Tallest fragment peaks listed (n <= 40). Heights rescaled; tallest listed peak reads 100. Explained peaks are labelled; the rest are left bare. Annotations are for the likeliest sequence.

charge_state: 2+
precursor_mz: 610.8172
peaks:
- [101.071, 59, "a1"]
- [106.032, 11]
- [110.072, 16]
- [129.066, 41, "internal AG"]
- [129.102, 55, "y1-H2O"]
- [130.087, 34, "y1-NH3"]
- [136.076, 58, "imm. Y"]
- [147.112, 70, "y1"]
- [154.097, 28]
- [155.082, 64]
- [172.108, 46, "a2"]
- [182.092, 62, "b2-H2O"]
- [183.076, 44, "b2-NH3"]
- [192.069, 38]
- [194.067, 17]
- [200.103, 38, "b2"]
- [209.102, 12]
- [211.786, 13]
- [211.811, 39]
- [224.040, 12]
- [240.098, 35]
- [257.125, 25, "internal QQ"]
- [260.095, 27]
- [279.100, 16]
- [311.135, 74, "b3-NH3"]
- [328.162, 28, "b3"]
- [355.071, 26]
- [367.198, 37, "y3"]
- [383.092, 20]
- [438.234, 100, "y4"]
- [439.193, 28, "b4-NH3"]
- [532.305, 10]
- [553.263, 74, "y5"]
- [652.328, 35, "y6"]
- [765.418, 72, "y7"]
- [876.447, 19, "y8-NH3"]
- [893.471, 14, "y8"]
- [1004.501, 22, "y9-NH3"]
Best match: QAQQLVDAGYK [0.99]
Modifications: none
Precursor mass error: +0.1 ppm
Share of listed intensity explained: 73%
Bonds covered: 8 of 10
Order taken from the database: Q1-A2, G9-Y10

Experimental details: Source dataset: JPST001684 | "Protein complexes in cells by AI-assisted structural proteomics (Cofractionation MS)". Source organism: Bacillus subtilis subsp. subtilis str. 168. Recorded for this sample: strain: 168. The digest was prepared with trypsin. The mass spectrometer was Q Exactive.